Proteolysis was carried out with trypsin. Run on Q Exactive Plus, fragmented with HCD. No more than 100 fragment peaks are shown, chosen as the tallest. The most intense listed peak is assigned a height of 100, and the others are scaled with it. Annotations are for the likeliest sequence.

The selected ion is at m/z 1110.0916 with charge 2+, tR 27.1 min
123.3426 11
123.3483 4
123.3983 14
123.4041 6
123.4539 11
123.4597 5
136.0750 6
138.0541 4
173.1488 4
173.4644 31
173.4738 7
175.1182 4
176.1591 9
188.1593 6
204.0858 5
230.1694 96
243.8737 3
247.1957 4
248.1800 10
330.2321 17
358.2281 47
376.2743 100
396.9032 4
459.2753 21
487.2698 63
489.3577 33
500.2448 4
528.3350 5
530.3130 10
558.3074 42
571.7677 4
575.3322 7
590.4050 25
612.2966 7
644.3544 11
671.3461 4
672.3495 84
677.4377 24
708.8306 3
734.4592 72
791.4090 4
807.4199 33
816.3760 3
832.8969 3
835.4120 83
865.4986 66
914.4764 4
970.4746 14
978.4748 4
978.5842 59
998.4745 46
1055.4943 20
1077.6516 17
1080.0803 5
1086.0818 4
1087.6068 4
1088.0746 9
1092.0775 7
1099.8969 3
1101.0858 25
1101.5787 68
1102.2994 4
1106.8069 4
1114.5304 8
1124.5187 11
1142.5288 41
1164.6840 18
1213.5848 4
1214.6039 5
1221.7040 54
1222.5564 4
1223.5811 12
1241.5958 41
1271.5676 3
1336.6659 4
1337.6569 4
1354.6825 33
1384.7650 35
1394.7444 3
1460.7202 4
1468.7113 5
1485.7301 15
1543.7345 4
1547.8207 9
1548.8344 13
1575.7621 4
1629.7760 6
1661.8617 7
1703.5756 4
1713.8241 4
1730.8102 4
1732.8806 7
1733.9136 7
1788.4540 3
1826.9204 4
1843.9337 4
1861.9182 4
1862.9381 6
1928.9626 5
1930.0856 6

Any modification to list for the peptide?
Yes, the peptide has a TMT 6/10/11-plex tag on the N-terminus and a TMT 6/10/11-plex tag on K16.

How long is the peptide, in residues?
Residue count: 16.

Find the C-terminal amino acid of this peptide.
Residue: lysine (K).

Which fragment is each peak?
{"y1": 376.2743, "y2": 489.3577, "y3": 590.4050, "y4": 677.4377, "y5": 734.4592, "y6": 865.4986, "y7": 978.5842, "y8": 1077.6516, "y9": 1164.6840, "y10": 1221.7040, "y11": 1384.7650, "y12": 1547.8207, "y13": 1661.8617, "b1": 358.2281, "b2": 487.2698, "b3": 558.3074, "b4": 672.3495, "b5": 835.4120, "b6": 998.4745, "b7": 1055.4943, "b8": 1142.5288, "b9": 1241.5958, "b10": 1354.6825, "b11": 1485.7301, "b13": 1629.7760, "b14": 1730.8102, "b8-H2O": 1124.5187, "b9-H2O": 1223.5811, "b10-H2O": 1336.6659, "b10-NH3": 1337.6569, "a1": 330.2321, "a2": 459.2753, "a3": 530.3130, "a4": 644.3544, "a5": 807.4199, "a6": 970.4746, "a8": 1114.5304, "prec-H2O++": 1101.0858, "prec-NH3++": 1101.5787, "imm Y": 136.0750, "intact tag": 230.1694, "y12 isotope": 1548.8344}

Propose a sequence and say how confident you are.
(+229.16)-QEANYYGSVIMGSTIK(+229.16) (99%)